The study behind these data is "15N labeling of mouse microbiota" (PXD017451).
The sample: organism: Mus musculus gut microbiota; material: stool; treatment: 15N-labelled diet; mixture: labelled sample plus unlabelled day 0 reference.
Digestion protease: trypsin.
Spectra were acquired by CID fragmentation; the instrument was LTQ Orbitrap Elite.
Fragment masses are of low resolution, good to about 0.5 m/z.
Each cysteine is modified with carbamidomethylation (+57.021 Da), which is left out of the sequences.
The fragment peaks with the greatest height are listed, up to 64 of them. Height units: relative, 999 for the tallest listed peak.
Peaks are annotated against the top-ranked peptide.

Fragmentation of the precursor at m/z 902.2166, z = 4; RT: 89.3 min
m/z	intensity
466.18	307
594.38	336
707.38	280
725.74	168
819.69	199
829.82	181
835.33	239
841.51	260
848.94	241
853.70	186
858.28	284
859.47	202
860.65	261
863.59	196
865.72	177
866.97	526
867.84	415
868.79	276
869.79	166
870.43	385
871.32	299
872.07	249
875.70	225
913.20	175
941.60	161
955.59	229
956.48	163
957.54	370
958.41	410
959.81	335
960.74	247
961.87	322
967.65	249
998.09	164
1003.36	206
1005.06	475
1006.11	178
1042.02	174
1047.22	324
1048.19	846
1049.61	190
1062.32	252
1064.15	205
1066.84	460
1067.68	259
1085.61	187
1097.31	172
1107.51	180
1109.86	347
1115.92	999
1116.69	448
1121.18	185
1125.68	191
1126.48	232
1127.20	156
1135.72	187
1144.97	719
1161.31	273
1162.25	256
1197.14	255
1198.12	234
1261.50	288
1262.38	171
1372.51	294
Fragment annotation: y4 = 466.18 | y5 = 594.38 | y6 = 707.38 | y7 = 870.43 | y8 = 957.54 | b17^2 = 959.81 | b18^2 = 1003.36 | b27^3 = 1005.06 | b29^3 = 1066.84 | y9 = 1085.61 | b20^2 = 1097.31 | b30^3 = 1115.92 | b31^3 = 1144.97 | b22^2 = 1197.14 | b23^2 = 1261.50
Ranking: {"TLAIPVNKPGRFESFFLSSTEAQQSYLQGFSR": 0.99}
Modified residues: none; Formula: C164H249N43O49; Order not shown by the fragments: T1-L17, S19-T20, E21-A22